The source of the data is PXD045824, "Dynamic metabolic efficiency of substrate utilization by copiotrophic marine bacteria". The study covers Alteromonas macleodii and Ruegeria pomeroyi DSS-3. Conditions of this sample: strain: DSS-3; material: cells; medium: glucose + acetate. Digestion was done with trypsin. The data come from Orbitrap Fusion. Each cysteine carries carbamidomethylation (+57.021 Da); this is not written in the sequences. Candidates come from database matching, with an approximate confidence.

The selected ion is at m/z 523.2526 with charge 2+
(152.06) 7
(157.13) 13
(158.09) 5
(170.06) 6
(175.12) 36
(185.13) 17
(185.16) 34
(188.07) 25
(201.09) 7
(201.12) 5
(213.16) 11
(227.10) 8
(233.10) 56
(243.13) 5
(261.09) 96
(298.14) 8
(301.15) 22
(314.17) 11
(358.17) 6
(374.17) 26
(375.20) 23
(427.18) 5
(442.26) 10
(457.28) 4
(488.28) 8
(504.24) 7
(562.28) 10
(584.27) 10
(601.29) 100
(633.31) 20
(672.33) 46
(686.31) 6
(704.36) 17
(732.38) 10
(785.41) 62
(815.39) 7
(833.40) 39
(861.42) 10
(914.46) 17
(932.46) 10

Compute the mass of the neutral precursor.
Subtract 1.00728 from the m/z and multiply the result by 2: 1044.491 Da.

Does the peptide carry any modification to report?
No, none.

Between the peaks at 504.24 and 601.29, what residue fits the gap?
The spacing of 97.05 matches proline (P), whose residue mass is 97.05.

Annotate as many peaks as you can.
601.29 is y5; 261.09 is b2; 785.41 is y7; 233.10 is a2; 672.33 is y6; 175.12 is y1; 374.17 is b3; 375.20 is y3; 301.15 is y5 2+; 185.13 is LA internal; 914.46 is y8; 157.13 is LA-CO internal; 314.17 is ELA internal; 584.27 is y5-NH3; 227.10 is PE internal; 298.14 is APE internal; 201.09 is EA internal; 504.24 is y4; 358.17 is y3-NH3; 158.09 is y1-NH3; 427.18 is PEAE internal; 243.13 is EL internal

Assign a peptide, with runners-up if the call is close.
MELAPEAER (prob. 99%)

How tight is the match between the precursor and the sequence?
That is an error of -0.3 ppm, since the calculated m/z is 523.2528.

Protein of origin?
DUF4139 domain-containing protein (SPO3713, Q5LM51, Ruegeria pomeroyi), residues 529 to 537.

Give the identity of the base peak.
The annotation at m/z 601.29 is y5, which stands for the last 5 residues (PEAER), charge 1+.

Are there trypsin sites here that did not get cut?
Missed cleavages: none.